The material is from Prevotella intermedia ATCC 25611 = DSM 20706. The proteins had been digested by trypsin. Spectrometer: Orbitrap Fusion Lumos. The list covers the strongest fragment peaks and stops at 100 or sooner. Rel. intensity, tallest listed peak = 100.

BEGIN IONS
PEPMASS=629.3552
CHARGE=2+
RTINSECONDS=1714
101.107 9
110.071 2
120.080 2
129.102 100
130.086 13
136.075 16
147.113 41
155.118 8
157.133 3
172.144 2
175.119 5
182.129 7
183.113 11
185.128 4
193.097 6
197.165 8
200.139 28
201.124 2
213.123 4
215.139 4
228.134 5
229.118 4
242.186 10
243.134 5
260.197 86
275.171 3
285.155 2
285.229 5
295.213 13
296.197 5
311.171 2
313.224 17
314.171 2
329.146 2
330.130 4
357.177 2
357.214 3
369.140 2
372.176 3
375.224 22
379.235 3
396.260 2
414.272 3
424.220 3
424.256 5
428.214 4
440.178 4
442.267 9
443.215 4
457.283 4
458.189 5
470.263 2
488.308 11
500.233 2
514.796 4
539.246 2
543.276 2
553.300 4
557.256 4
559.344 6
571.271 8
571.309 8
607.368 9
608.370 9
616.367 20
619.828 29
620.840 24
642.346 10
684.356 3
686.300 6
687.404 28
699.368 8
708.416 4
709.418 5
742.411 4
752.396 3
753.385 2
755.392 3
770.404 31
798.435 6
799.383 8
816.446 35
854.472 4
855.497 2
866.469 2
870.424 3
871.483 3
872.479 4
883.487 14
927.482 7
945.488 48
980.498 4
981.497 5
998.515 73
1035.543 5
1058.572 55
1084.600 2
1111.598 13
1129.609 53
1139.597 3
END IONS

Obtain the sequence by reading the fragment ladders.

With a charge of 2+, the precursor at m/z 629.3552 amounts to 1256.696 Da as a neutral molecule.

We read the y series from the C-terminus, starting from water plus a proton (19.018):
y1 147.113: +128.095 = K
y2 260.197: +113.084 = L/I
y3 375.224: +115.027 = D
y4 488.308: +113.084 = L/I
y5 559.344: +71.036 = A
y6 616.367: +57.023 = G
y7 687.404: +71.037 = A
y8 816.446: +129.042 = E
y9 945.488: +129.042 = E
y10 1058.572: +113.084 = L/I
y11 1129.609: +71.037 = A
Final y -> MH+: 128.09 = K

b-ion series, N-terminus onward, starting at 1.007 (a proton):
b2 200.139: +199.132 = possibly A + K
b3 313.224: +113.085 = L/I
b4 442.267: +129.043 = E
b5 571.309: +129.042 = E
b6 642.346: +71.037 = A
b7 699.368: +57.022 = G
b8 770.404: +71.036 = A
b9 883.487: +113.083 = L/I
b10 998.515: +115.028 = D
b11 1111.598: +113.083 = L/I
Mass difference, last b ion to MH+ minus H2O: 128.09 = K

The sequence assigned to this spectrum is KAIEEAGAIDLK, and its computed mass is 1256.698 Da. Note that the steps do not separate L from I.

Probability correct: 99%
Assigned peaks: a1 = 101.11, y1-H2O = 129.10, y1-NH3 = 130.09, y1 = 147.11, int AI-CO = 157.13, a2 = 172.14, b2-H2O = 182.13, b2-NH3 = 183.11, int AI = 185.13, b2 = 200.14, int ID-CO = 201.12, int IE-CO = 215.14, int ID = 229.12, y2-H2O = 242.19, int IE = 243.13, y2 = 260.20, a3 = 285.23, b3-H2O = 295.21, b3-NH3 = 296.20, b3 = 313.22, int AIE = 314.17, int EAGA = 329.15, int EEA = 330.13, int GAID = 357.18, y3-H2O = 357.21, int IEE = 372.18, y3 = 375.22, a4 = 414.27, b4-H2O = 424.26, b4 = 442.27, int AIEE = 443.22, y4 = 488.31, b5-H2O = 553.30, y5 = 559.34, b5 = 571.31, y6 = 616.37, parent-NH3²⁺ = 620.84, b6 = 642.35, y7 = 687.40, b7 = 699.37, a8 = 742.41, b8-H2O = 752.40, b8 = 770.40, y8-H2O = 798.44, y8 = 816.45, a9 = 855.50, b9-NH3 = 866.47, b9 = 883.49, y9-H2O = 927.48, y9 = 945.49, b10-H2O = 980.50, b10-NH3 = 981.50, b10 = 998.52, y10 = 1058.57, b11 = 1111.60, y11 = 1129.61